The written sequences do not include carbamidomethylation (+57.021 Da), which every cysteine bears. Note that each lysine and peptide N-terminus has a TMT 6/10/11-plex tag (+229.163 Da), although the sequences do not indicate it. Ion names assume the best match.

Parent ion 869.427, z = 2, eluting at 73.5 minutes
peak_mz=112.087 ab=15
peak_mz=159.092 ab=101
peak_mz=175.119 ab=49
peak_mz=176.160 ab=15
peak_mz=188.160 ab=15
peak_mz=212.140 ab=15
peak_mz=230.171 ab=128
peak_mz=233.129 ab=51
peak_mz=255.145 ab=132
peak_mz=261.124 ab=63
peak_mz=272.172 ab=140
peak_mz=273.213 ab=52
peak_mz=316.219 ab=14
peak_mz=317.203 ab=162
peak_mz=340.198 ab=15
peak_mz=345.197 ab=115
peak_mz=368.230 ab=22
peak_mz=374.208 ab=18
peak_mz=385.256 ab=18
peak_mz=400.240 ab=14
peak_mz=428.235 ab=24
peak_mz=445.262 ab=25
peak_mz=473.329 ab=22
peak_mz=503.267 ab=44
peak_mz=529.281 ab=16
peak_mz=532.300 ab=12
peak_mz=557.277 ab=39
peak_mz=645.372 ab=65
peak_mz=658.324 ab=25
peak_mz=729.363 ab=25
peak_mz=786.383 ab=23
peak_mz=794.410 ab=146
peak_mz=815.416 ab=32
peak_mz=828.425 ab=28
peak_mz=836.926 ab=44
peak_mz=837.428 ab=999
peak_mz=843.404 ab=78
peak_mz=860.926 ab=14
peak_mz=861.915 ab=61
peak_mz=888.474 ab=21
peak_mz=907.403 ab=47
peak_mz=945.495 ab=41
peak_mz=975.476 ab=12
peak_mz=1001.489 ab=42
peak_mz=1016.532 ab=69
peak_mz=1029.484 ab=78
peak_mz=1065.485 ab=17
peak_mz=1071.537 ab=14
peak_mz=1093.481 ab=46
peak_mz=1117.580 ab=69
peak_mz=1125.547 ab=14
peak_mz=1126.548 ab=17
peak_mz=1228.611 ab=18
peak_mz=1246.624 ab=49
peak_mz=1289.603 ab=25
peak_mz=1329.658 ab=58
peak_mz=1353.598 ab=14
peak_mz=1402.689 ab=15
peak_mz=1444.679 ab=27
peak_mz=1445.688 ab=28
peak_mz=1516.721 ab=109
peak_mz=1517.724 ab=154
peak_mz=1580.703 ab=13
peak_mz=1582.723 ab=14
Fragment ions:
- y1, 175.119
- y2, 272.172
- y3, 385.256
- y5, 645.372
- y7, 888.474
- y8, 945.495
- y9, 1016.532
- y10, 1117.580
- y11, 1246.624
- b1, 345.197
- b7, 907.403
- b8, 1093.481
- b10, 1353.598
- y2-NH3, 255.145
- y3-NH3, 368.230
- y11-H2O, 1228.611
- y12-CH4SO, 1329.658
- b2-CH4SO, 428.235
- b3-CH4SO, 557.277
- b4-CH4SO, 658.324
- b5-CH4SO, 729.363
- b6-CH4SO, 786.383
- b7-CH4SO, 843.404
- b8-CH4SO, 1029.484
- b9-CH4SO, 1126.548
- b10-CH4SO, 1289.603
- b11-CH4SO, 1402.689
- a1, 317.203
- a8, 1065.485
- precursor-CH4SO^2, 837.428
- internal PYI, 374.208
- imm. R-NH3, 112.087
- imm. W, 159.092
- whole tag, 230.171
Top hit: DM(+15.99)ETAGGWPYIPR
Reliability: very high, 99%
Modified residues: oxidation on M2; Bonds covered: 11 of 12; Source protein: Uncharacterized protein (Synpcc7942_0293, Q31RJ4); Location: 74-86; Precursor neutral mass: 1736.839 Da; Order not fixed by the main ion series: P9-Y10

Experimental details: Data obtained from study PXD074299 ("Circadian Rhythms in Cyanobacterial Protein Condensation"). The material is from Synechococcus elongatus PCC 7942 = FACHB-805. Conditions of this sample: strain: PCC 7942; time: dawn; extract: soluble supernatant fraction. The proteins underwent trypsin digestion. The instrument in this experiment was Orbitrap Fusion Lumos; ions were fragmented by HCD.